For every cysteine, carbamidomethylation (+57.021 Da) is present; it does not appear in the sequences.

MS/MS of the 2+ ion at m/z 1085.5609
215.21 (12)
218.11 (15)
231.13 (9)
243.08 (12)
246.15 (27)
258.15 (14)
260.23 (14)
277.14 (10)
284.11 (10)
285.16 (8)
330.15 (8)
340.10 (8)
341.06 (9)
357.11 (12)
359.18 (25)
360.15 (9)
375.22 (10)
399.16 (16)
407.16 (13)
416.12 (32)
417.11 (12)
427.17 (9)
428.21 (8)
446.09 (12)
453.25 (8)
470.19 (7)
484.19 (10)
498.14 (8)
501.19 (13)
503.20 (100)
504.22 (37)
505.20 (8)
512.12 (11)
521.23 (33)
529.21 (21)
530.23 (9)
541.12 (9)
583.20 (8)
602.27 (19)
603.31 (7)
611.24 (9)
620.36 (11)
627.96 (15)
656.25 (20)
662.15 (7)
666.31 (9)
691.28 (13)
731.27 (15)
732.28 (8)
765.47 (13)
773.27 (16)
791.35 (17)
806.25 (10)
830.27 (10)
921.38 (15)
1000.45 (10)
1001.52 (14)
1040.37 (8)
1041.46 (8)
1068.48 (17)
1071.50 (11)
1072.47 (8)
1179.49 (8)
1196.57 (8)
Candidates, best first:
1. NMLGLVCDPVAGLVEVPCVK, 99%
PTMs: only the fixed ones
Chemical formula: C94H160N24O28S3
Precursor error: +3.5 ppm
Intensity explained: 47%
Bonds covered: 9 of 19
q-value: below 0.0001
Observed mass: 2169.107 Da
Stretches of unproven order: N1-L3, V6-V10, A11-L13, P17-C18, V19-K20
Annotation:
a2: 218.11
y2: 246.15
b3-H2O: 341.06
b3: 359.18
b4-NH3: 399.16
b4: 416.12
b4+i: 417.11
a5: 501.19
y4: 503.20
y4+i: 504.22
b5-NH3: 512.12
b5: 529.21
b5+i: 530.23
y5: 602.27
y5+i: 603.31
b6-NH3: 611.24
y6: 731.27
y6+i: 732.28
y7: 830.27
y9 or b9: 1000.45
y10: 1071.50
y10+i: 1072.47

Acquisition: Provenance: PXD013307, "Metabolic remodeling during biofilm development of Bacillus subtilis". Sample organism: Bacillus subtilis subsp. subtilis NCIB 3610 = ATCC 6051 = DSM 10. Sample details: strain: NCIB 3610; material: pellicle biofilm cells; time: 32 h. Digest: trypsin. The fragmentation method was HCD. Fragment tolerance: 0.5 m/z.